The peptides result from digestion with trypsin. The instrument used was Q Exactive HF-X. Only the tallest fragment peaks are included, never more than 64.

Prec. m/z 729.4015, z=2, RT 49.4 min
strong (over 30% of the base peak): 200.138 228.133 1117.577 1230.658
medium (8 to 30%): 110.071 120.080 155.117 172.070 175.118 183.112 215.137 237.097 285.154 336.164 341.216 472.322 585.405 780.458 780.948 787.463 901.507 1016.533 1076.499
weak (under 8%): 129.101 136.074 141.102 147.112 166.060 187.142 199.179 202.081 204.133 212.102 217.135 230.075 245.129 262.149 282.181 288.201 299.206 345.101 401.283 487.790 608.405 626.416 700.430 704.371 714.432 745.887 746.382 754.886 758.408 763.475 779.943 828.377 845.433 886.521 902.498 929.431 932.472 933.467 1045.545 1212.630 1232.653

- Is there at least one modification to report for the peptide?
  Nope.

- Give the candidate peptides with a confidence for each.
  NILTDNSDIALLR
Match confidence: confident, 99%
Could also be: n/a

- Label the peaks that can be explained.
  175.118  y1
187.142  internal LT-CO
200.138  a2
202.081  internal NS
215.137  internal LT
228.133  b2
230.075  internal DN
288.201  y2
341.216  b3
401.283  y3
472.322  y4
585.405  y5
700.430  y6
787.463  y7
901.507  y8
1016.533  y9
1117.577  y10
1230.658  y11

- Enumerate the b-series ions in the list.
  b2 and b3.

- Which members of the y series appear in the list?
  y1, y2, y3, y4, y5, y6, y7, y8, y9, y10 and y11.

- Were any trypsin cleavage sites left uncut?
  None.